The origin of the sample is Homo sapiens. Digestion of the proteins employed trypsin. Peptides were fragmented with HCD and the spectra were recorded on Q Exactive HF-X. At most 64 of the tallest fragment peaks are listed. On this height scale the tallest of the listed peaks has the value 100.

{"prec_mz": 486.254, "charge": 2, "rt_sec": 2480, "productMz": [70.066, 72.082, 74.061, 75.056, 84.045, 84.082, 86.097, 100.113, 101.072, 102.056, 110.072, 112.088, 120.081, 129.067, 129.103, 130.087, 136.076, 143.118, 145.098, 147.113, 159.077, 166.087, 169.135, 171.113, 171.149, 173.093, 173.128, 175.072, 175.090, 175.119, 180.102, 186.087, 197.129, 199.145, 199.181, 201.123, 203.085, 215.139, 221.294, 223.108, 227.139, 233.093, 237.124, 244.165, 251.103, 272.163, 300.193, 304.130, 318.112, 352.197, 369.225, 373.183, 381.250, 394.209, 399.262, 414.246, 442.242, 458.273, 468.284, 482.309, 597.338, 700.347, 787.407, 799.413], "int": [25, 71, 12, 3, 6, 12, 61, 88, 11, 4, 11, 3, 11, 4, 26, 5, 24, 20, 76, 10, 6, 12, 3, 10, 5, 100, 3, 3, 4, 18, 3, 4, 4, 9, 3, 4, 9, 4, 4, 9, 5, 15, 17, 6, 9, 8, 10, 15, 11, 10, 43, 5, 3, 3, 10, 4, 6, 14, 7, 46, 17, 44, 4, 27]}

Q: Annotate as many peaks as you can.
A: 175.119: y1; 369.225: y3; 482.309: y4; 597.338: y5; 799.413: y7; 173.093: b2; 272.163: b3; 352.197: y3-NH3; 74.061: a1; 145.098: a2; 244.165: a3; 143.118: internal AV-CO; 171.113: internal AV; 175.090: internal VC-CO; 203.085: internal VC; 318.112: internal VCD; 70.066: imm(P); 72.082: imm(V); 86.097: imm(L/I); 112.088: imm(R-NH3)

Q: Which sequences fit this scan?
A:
1) TAVCDIPPR (99%)